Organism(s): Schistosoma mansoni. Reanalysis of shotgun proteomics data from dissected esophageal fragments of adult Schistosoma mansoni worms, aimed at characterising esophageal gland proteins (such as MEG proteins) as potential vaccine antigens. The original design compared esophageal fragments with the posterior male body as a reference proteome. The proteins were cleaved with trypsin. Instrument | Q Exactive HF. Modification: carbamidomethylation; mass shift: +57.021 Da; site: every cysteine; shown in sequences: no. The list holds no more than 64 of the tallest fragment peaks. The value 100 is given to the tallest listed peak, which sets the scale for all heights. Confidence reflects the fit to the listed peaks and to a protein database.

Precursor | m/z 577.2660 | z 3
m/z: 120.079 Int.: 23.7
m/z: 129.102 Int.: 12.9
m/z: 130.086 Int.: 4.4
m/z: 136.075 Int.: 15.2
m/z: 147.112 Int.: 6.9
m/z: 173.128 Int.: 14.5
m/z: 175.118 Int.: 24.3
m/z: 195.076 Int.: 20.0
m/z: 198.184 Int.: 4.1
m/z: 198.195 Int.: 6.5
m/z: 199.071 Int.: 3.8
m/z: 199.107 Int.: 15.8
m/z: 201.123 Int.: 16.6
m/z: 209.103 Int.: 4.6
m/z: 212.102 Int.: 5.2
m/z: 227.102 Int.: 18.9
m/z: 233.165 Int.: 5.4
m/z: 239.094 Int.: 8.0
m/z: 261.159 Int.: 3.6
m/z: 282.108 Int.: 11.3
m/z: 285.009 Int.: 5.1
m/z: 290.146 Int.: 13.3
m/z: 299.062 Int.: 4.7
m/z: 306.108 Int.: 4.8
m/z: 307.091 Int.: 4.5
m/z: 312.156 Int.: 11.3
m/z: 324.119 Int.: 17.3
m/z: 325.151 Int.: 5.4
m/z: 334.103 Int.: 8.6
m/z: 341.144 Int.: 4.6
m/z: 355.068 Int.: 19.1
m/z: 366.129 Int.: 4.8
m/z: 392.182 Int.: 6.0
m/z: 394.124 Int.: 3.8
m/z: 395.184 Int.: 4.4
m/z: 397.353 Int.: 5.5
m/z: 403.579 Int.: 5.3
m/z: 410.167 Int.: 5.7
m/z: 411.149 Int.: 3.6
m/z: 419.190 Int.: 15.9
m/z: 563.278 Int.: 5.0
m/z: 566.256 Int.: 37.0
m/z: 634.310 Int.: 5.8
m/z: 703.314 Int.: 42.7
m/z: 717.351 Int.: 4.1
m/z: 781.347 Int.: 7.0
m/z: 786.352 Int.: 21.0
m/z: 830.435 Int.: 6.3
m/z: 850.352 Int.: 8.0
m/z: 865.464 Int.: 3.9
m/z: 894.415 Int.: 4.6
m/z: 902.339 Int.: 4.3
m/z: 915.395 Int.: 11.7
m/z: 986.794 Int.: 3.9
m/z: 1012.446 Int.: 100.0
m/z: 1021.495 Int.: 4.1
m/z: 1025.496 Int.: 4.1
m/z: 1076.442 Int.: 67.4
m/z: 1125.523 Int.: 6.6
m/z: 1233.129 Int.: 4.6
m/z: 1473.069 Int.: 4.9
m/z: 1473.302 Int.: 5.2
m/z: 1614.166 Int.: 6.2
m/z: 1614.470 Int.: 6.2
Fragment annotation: [(1012.446, "y8-CH4SO"), (1076.442, "y8"), (703.314, "y5"), (566.256, "y4"), (175.118, "y1"), (120.079, "F immonium"), (786.352, "y6-CH4SO"), (195.076, "b2-NH3"), (324.119, "b3-NH3"), (419.190, "y3"), (290.146, "y2"), (915.395, "y7-CH4SO"), (850.352, "y6"), (1125.523, "y9-CH4SO"), (410.167, "b4-H2O"), (212.102, "b2"), (341.144, "b3"), (411.149, "b4-NH3")]
Best match: NPESILPEM[Oxidation]HFEDR (confident, 99%)
Formula: C74H112N20O26S | Monoisotopic mass: 1728.7777 Da | Mass error: -0.9 ppm | Intensity explained: 57% | From protein: Reticulocalbin-3 (A0A3Q0KJY8) | Species: Schistosoma mansoni | Residues whose order the peaks leave open: N1-P2, S4-L6, P7-E8